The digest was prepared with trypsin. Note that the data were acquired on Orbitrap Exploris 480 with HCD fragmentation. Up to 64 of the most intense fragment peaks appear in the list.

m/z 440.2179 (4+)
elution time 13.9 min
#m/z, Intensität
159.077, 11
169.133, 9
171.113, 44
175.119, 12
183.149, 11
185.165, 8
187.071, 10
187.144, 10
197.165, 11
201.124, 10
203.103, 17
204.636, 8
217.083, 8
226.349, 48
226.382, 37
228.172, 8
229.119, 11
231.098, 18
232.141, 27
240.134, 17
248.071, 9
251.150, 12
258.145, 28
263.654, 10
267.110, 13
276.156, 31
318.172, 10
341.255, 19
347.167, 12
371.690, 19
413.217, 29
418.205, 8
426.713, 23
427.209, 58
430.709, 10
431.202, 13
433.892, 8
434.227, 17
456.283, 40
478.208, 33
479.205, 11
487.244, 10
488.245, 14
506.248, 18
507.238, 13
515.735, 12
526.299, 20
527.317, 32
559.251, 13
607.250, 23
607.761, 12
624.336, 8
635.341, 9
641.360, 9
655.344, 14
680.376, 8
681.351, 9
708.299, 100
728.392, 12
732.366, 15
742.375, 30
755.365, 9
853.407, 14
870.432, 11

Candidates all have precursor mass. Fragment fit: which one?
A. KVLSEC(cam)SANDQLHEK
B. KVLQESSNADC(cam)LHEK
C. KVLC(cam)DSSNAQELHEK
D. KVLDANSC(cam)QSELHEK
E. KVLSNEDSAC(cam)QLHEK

Option D. b and y ions matched: 6 for A, 6 for B, 8 for C, 16 for D and 6 for E.

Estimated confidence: 99%
What each peak is:
ion	m/z
y2	276.156
y3	413.217
y4	526.299
y4(2+)	263.654
y5	655.344
y6	742.375
y6(2+)	371.690
y7	870.432
y8(2+)	515.735
y9(2+)	559.251
b2	228.172
b3	341.255
b4	456.283
b5	527.317
b6	641.360
b7	728.392
y2-H2O	258.145
y7-NH3	853.407
y7-H2O(2+)	426.713
y7-NH3(2+)	427.209
y10-NH3(2+)	607.761
b6-NH3	624.336